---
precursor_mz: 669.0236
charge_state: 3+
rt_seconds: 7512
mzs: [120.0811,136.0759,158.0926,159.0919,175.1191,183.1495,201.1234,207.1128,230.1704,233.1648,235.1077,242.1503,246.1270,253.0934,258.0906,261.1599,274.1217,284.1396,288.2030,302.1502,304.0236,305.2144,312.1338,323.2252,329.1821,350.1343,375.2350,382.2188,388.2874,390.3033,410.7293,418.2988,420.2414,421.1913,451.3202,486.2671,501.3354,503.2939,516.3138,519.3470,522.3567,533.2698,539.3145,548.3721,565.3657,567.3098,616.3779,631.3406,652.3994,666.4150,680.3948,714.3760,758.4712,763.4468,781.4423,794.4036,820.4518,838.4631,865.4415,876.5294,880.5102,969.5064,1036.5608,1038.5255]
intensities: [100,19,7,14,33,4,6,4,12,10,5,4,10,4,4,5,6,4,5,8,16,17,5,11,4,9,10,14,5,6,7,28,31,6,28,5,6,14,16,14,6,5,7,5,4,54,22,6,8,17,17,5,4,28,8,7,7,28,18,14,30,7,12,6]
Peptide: (tmtpro)-DFLTGMC(cam)LFLQSLR
Match confidence: very high, 99%
PTMs: a TMTpro tag on the N-terminus and carbamidomethylation on C7
Molecular formula: C84[13C]7H146N20[15N]2O24S2
Calculated mass: 2004.0497 Da
Precursor error: -0.4 ppm
Protein match: Mannose-1-phosphate guanylyltransferase catalytic subunit beta (Gmppb, A6I329)
Protein positions: 224-237
Protein's organism: Rattus norvegicus
Neutral mass: 2004.049 Da
Annotated peaks:
  120.0811 imm(F)
  567.3098 b2
  175.1191 y1
  420.2414 b1
  838.4631 b5
  763.4468 y6
  616.3779 y5
  305.2144 cleaved tag
  680.3948 b3
  876.5294 y7
  503.2939 y4
  1036.5608 y8
  246.1270 internal C(cam)L-28
  375.2350 y3
  233.1648 internal FL-28
  781.4423 b4
  652.3994 a3
  969.5064 b6
  820.4518 b5-18
  158.0926 y1-17
  539.3145 a2
  421.1913 internal C(cam)LF
  274.1217 internal C(cam)L
  201.1234 internal SL
  261.1599 internal FL
  486.2671 y4-17
  288.2030 y2
  329.1821 internal LQS
  242.1503 internal LQ

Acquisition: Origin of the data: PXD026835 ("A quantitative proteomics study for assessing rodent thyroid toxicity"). The sample derives from Rattus norvegicus. Experimental condition: strain: Wistar (RjHan:WI), male; material: liver; fraction: 1. Proteins were cut into peptides with trypsin. Mass spectrometer: Q Exactive HF. Fragmentation method: HCD.